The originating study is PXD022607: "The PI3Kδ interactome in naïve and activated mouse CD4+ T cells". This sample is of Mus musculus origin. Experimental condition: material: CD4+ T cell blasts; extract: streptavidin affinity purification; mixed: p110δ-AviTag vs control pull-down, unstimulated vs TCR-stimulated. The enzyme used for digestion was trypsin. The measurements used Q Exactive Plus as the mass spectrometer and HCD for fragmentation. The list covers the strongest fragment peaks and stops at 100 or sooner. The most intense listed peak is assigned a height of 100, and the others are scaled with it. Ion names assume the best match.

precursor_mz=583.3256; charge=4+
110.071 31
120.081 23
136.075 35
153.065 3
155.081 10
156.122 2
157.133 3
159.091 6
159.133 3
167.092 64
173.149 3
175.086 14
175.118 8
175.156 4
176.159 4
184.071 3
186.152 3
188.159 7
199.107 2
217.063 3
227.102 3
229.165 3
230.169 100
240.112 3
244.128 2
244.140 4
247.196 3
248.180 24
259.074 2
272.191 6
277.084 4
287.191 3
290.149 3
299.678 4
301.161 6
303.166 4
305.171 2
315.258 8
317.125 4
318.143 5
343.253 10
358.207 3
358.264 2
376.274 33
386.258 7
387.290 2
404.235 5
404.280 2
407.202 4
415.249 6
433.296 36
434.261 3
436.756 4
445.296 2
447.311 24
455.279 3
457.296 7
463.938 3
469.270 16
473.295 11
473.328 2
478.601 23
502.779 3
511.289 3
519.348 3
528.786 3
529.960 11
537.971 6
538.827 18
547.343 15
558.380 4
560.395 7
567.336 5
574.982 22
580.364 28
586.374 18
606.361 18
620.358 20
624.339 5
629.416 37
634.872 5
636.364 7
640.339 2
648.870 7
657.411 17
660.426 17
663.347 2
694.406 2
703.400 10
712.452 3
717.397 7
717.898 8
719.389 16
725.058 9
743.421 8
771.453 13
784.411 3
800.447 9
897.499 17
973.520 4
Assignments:
376.274	y1 +K[+229.1629]
433.296	y2 +G
580.364	y3 +F
743.421	y4 +Y
800.447	y5 +G
897.499	y6 +P
537.971	y9 3+ +K[+229.1629]YH[+57.0215]
663.347	y12 3+ +NFD
343.253	b1 +[+229.1629]-I
457.296	b2 +N
719.389	b4 +FD
538.827	b5 2+ +K[+229.1629]
620.358	b6 2+ +Y
717.397	b7 2+ +H[+57.0215]
478.601	b7 3+
529.960	b9 3+ +PG
358.264	y1-H2O
315.258	a1
318.143	internal-PGY
110.071	H immonium
120.081	F immonium
136.075	Y immonium
230.169	whole tag
717.898	b7 2+ M+1
Sequence: [+229.1629]-INFDK[+229.1629]YH[+57.0215]PGYFGK[+229.1629] (likely)
Measured neutral mass: 2329.273 Da